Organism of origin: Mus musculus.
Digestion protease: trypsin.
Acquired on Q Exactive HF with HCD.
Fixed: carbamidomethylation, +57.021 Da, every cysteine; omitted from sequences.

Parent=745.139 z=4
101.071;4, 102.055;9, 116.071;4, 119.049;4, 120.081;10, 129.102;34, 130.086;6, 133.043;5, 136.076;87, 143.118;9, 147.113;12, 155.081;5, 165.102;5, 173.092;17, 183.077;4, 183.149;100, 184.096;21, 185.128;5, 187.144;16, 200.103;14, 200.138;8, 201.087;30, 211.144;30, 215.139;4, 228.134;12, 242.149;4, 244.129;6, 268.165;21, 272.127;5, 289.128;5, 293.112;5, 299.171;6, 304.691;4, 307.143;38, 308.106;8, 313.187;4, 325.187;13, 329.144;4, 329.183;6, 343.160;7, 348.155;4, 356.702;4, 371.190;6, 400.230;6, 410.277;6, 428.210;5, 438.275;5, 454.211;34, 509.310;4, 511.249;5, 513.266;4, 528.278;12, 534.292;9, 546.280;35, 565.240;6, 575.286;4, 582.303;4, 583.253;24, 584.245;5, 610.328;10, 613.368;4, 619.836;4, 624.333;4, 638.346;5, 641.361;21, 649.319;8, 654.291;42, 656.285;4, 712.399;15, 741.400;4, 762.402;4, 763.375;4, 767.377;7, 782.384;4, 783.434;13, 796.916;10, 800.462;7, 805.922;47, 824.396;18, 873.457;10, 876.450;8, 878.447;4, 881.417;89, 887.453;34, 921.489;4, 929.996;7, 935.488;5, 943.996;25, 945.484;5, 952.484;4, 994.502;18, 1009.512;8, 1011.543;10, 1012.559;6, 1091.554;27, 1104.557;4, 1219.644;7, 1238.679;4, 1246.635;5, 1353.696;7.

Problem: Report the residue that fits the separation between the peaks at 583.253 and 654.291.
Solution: The spacing of 71.038 matches alanine (A), whose residue mass is 71.037.

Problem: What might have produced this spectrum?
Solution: KAEAQIAAK[Succinyl]NLDKEYLPIGGLAEFCK, probability 0.98

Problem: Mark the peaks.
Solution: 101.071 is Imm-Q, 102.055 is Imm-E, 120.081 is Imm-F, 129.102 is y1-H2O, 130.086 is y1-NH3, 133.043 is Imm-C(cam), 136.076 is Imm-Y, 147.113 is y1, 173.092 is AE-CO internal, 183.077 is AE-H2O internal, 183.149 is LP-CO internal, 185.128 is IA internal, 200.103 is AQ internal, 200.138 is b2, 201.087 is AE internal, 211.144 is LP internal, 228.134 is NL internal, 242.149 is QI internal, 244.129 is DK internal, 268.165 is PIG internal, 293.112 is EY internal, 299.171 is GGLA internal, 307.143 is y2, 308.106 is FC internal, 313.187 is AQI internal, 325.187 is PIGG internal, 329.144 is EAQ internal, 329.183 is b3, 343.160 is K[Succinyl]N internal, 348.155 is AEF internal, 356.702 is b7++, 371.190 is AAK[Succinyl] internal, 454.211 is y3, 509.310 is PIGGLA internal, 511.249 is b5-NH3, 528.278 is b5, 534.292 is KEYL internal, 546.280 is y10++, 565.240 is y4-H2O, 583.253 is y4, 613.368 is a6, 619.836 is b11++, 624.333 is b6-NH3, 641.361 is b6, 654.291 is y5, 712.399 is b7, 741.400 is b13++, 767.377 is y6, 783.434 is b8, 796.916 is b14-H2O++, 805.922 is b14++, 824.396 is y7, 878.447 is b15-H2O++, 881.417 is y8, 887.453 is b15++, 935.488 is b16-NH3++, 943.996 is b16++, 994.502 is y9, 1011.543 is b9, 1091.554 is y10, 1238.679 is b11, 1353.696 is b12